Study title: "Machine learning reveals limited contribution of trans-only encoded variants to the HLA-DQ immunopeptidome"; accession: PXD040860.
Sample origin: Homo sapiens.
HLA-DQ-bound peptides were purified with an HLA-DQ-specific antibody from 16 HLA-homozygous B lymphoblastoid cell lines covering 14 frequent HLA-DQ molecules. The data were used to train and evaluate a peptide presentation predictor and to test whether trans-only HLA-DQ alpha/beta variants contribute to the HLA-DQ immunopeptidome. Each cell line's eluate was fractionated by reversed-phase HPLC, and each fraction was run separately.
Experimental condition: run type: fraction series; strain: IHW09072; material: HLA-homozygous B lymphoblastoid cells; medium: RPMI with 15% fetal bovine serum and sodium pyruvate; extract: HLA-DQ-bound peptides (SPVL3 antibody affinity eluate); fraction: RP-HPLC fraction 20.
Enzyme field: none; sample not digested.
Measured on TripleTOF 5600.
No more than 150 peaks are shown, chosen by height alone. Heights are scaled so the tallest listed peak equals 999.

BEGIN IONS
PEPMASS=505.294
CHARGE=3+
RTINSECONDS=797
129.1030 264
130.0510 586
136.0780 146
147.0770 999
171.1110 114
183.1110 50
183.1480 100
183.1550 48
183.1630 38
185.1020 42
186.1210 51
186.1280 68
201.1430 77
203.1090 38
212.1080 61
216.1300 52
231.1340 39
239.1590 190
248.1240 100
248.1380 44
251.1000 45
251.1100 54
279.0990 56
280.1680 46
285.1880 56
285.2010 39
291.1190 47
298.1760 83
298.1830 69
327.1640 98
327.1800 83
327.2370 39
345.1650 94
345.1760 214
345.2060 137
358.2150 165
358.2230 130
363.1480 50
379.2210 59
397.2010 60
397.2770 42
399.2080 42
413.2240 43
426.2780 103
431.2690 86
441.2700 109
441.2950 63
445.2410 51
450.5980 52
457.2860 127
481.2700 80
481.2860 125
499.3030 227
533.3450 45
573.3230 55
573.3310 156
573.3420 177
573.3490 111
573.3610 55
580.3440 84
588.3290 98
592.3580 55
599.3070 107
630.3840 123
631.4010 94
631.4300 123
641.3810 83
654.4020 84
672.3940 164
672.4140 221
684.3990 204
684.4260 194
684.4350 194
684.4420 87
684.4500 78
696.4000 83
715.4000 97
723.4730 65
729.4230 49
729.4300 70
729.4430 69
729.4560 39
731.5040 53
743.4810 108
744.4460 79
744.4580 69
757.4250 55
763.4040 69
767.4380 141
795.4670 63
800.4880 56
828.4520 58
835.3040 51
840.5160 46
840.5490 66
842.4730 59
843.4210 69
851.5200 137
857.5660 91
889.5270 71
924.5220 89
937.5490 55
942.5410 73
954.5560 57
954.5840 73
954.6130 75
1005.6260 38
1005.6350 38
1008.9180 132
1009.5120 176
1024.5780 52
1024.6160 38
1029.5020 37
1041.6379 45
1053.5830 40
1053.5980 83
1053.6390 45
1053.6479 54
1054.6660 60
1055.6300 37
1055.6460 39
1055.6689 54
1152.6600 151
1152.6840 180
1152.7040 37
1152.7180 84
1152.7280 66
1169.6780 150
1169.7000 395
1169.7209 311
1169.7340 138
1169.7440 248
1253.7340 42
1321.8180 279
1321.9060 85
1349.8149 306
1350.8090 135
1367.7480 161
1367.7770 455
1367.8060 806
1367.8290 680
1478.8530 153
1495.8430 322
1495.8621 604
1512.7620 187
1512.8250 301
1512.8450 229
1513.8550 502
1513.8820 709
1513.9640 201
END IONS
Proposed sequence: KSPLFVGKVVNPTQ
ID confidence: 99%
Elemental formula: C70H116N18O19
Explained intensity: 37%
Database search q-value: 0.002
Protein: Alpha-1-antiproteinase (SERPINA1, P34955)
Position in protein: 402-415
Neutral mass: 1512.860 Da
Peak labels:
130.0510  y1-NH3+
147.0770  y1+
216.1300  b2+
248.1240  y2+
280.1680  int. SPL-H2O
285.1880  a3+
298.1760  int. SPL
327.1640  y3-H2O+
327.2370  int. KVV
345.1760  y3+
358.2150  int. PLF
413.2240  y8-NH3++
426.2780  b4+
445.2410  int. SPLF
457.2860  int. PLFV
499.3030  p-H2O+++
573.3420  b5+
592.3580  y11-H2O++
654.4020  b6-H2O+
672.4140  b6+
684.3990  b13++
729.4300  b7+
767.4380  y7-H2O+
840.5160  b8-NH3+
842.4730  y8+
924.5220  y9-NH3+
1055.6460  b10+
1152.6840  b11-NH3+
1169.7000  b11+
1349.8149  b13-H2O+
1350.8090  b13-H2O+ M+1
1367.7770  y13-H2O+
1367.8060  b13+
1513.8820  p+